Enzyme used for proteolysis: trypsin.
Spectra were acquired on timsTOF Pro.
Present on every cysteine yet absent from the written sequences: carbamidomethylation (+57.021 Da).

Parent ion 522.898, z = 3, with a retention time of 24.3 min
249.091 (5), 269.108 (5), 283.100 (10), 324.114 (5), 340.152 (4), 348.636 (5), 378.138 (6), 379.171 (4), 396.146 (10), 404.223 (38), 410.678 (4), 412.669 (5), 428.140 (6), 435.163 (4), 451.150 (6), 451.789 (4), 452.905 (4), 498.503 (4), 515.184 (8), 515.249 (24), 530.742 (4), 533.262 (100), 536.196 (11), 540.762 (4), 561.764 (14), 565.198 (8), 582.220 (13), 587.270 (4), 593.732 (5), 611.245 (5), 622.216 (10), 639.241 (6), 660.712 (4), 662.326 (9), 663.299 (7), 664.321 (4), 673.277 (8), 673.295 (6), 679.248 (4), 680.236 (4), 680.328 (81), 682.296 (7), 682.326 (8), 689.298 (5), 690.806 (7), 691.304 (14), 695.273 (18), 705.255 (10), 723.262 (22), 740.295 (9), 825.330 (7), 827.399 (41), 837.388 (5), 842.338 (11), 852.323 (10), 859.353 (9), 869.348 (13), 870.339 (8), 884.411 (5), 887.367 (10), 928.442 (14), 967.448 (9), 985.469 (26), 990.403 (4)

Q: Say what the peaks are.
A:
ion	m/z
y3	404.223
y4	533.262
y5	680.328
y6	827.399
y7	928.442
y8	985.469
y9²⁺	561.764
y11²⁺	690.806
b4	582.220
b5	639.241
b6	740.295
b7	887.367
y4-H2O	515.249
y5-H2O	662.326
y5-NH3	663.299
y8-H2O	967.448
y11-NH3²⁺	682.296
b7-H2O	869.348
int. EEH-H2O	378.138
int. EEH	396.146

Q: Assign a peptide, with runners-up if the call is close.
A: WEEHGTFFETQR (firm)

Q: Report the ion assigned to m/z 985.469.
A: m/z 985.469 is assigned as y8, that is, the last 8 residues (GTFFETQR), charge 1+.